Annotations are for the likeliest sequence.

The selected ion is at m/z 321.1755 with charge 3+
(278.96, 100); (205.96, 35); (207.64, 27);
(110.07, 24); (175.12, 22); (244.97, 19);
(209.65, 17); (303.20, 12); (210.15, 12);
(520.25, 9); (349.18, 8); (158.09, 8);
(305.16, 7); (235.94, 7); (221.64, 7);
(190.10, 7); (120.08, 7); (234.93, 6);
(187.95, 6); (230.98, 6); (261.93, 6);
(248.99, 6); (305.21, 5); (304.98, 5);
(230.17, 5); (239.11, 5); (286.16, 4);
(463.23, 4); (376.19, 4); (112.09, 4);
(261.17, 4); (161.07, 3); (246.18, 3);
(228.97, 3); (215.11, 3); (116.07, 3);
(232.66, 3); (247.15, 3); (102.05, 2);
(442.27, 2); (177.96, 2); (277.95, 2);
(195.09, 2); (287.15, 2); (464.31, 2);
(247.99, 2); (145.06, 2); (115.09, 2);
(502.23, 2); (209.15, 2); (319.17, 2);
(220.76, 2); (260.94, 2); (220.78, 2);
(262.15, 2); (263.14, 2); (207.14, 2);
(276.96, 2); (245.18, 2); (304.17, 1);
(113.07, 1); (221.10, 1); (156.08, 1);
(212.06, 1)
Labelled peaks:
- 175.12: y1 +R
- 319.17: y3 +SG
- 376.19: y4 +G
- 463.23: y5 +S
- 520.25: y6 +G
- 442.27: b1 +(tmtpro)-H
- 221.64: b1++
- 158.09: y1-NH3
- 215.11: y2-NH3
- 502.23: y6-H2O
- 110.07: immonium H
- 112.09: immonium R-NH3
- 305.21: cleaved tag
Rank 1: (tmtpro)-HGSGSGR
How sure: secure, 99%
Modified residues: a TMTpro tag on the N-terminus; Chemical formula: C32[13C]7H65N13[15N]2O13; Precursor error: -1.6 ppm; Backbone bonds with an ion: 5 of 6; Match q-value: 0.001; Protein's organism: Homo sapiens; Precursor neutral mass: 960.505 Da; Order not fixed by the main ion series: S5-G6

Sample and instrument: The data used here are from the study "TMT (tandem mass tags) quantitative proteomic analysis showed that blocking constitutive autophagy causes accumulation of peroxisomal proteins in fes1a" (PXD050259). The biological source of the sample is Arabidopsis thaliana. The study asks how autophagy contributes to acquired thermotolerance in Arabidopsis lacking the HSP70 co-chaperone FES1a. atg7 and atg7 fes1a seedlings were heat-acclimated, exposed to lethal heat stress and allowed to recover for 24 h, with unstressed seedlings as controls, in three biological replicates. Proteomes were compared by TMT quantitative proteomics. Recorded for this sample: material: seedlings; medium: MS solid medium. The protease used was trypsin. Acquisition details: instrument Q Exactive HF, fragmentation HCD.